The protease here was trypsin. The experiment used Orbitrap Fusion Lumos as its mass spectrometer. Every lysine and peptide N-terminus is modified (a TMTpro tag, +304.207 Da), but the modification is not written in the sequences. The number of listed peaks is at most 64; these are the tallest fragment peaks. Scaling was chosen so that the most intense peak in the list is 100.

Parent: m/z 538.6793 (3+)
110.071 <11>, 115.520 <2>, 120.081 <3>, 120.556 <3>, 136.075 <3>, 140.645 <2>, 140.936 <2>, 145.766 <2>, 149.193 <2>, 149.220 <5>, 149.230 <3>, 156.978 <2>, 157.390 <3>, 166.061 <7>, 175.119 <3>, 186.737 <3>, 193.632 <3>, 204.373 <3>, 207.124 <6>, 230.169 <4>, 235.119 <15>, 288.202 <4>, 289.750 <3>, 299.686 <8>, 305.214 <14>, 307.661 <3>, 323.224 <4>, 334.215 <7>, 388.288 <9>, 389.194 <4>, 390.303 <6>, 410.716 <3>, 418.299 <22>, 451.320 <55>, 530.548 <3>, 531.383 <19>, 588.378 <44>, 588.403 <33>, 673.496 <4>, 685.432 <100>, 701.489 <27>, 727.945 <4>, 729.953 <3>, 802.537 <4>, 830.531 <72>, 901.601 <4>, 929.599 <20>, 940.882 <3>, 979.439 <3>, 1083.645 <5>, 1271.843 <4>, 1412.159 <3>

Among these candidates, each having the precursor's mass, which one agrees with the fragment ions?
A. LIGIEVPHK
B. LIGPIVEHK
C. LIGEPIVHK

LIGIEVPHK, choice A. Matched b and y fragment ions: 10 for A, 6 for B and 6 for C.

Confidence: high
Peak identities: y1 +K (451.320), y2 +H (588.378), y3 +P (685.432), y7 (1083.645), b1 +L (418.299), b2 +I (531.383), b3 +G (588.403), b4 +I (701.489), b5 +E (830.531), b6 +V (929.599), a1 (390.303), a4 (673.496), a5 (802.537), a6 (901.601), int PH-CO (207.124), int PH (235.119), imm(H) (110.071), whole tag (305.214)